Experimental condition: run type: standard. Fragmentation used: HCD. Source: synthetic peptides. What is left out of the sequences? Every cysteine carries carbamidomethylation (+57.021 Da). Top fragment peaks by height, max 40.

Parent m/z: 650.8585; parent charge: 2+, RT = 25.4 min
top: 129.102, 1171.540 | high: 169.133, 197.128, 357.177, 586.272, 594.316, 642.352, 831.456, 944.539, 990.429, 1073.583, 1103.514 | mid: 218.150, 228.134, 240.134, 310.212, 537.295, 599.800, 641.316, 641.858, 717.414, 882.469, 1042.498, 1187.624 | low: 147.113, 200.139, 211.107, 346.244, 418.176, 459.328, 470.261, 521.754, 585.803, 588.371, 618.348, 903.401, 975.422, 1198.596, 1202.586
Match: INELNEELKAK, probability 99%
Formula: C56H97N15O20
Mass error: -0.8 ppm
Share of listed intensity explained: 52%
Backbone bonds with an ion: 10 of 10
Peak identities:
- 147.113: y1
- 218.150: y2
- 346.244: y3
- 459.328: y4
- 588.371: y5
- 717.414: y6
- 831.456: y7
- 944.539: y8
- 1073.583: y9
- 537.295: y9^2
- 1187.624: y10
- 594.316: y10^2
- 228.134: b2
- 357.177: b3
- 470.261: b4
- 129.102: y1-H2O
- 585.803: y10-NH3^2
- 211.107: b2-NH3
- 200.139: a2
- 641.858: precursor-H2O^2
- 642.352: precursor-NH3^2